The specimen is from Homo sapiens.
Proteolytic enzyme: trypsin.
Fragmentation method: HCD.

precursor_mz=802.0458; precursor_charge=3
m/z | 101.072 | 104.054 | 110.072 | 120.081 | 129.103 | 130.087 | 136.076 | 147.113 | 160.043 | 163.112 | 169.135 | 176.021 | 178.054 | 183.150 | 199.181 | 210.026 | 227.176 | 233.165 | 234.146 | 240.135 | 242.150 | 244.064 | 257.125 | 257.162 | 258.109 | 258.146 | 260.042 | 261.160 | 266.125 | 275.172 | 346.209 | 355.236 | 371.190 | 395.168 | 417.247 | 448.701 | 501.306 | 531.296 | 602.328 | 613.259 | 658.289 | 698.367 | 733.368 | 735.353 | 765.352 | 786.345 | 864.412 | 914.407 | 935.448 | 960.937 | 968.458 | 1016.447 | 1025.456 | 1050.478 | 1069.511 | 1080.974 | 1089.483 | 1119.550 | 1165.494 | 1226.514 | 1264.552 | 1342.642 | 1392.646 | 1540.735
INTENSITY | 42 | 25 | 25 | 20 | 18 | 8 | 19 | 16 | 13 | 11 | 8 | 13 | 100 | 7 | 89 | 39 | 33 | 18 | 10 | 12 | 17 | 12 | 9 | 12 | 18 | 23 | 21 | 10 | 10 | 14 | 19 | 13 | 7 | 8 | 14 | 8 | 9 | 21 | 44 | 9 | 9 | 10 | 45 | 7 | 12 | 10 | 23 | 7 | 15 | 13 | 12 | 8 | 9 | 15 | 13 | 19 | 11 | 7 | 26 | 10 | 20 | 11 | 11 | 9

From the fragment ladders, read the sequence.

A precursor at m/z 802.0458 with charge 3+ means a neutral mass of 2403.116 Da.

Reading the y ions from the C-terminus, with water plus a proton (19.018) as the start:
y1 147.113: +128.095 = K
y2 275.172: +128.059 = Q
y3 346.209: +71.037 = A
y4 417.247: +71.038 = A
y5 531.296: +114.049 = N
y6 602.328: +71.032 = A
y7 733.368: +131.040 = M
y8 864.412: +131.044 = M
y9 935.448: +71.036 = A
y10 1050.478: +115.030 = D
y11 1165.494: +115.016 = D
Delta mass, final y ion to intact peptide (MH+): 1238.63 = a stretch of undetermined residues

The b series is read from the N-terminus and starts from a proton (1.007):
b2 227.176: +226.169 = a gap consistent with L/I + L/I
b3 355.236: +128.060 = Q
b 1540.735: +1185.499 = a stretch of undetermined residues

Joining the ladders at b 355.236 and y 1165.494: 884.40 = a stretch of undetermined residues

Reading, N- to C-terminus: [226.169]Q[884.40]DDAMMANAAQK (unresolved stretches are given as masses).

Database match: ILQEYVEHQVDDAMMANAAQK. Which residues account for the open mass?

226.169 = IL (calculated 226.168)
884.40 = EYVEHQV (calculated 884.403)
The peptide's calculated mass is 2403.120 Da.

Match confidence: 0.99
Annotated peaks: [(101.072, "immonium Q"), (104.054, "immonium M"), (110.072, "immonium H"), (129.103, "y1-18"), (130.087, "y1-17"), (136.076, "immonium Y"), (147.113, "y1"), (199.181, "a2"), (227.176, "b2"), (242.150, "int. LQ"), (257.125, "int. ANA"), (257.162, "y2-18"), (258.109, "int. QE"), (258.146, "y2-17"), (266.125, "int. HQ"), (275.172, "y2"), (346.209, "y3"), (355.236, "b3"), (395.168, "int. EHQ"), (417.247, "y4"), (531.296, "y5"), (602.328, "y6"), (733.368, "y7"), (735.353, "b12^2"), (765.352, "y14^2"), (864.412, "y8"), (935.448, "y9"), (960.937, "y17^2"), (1016.447, "y18-18^2"), (1025.456, "y18^2"), (1050.478, "y10"), (1080.974, "y19-17^2"), (1089.483, "y19^2"), (1165.494, "y11"), (1392.646, "y13"), (1540.735, "b13")]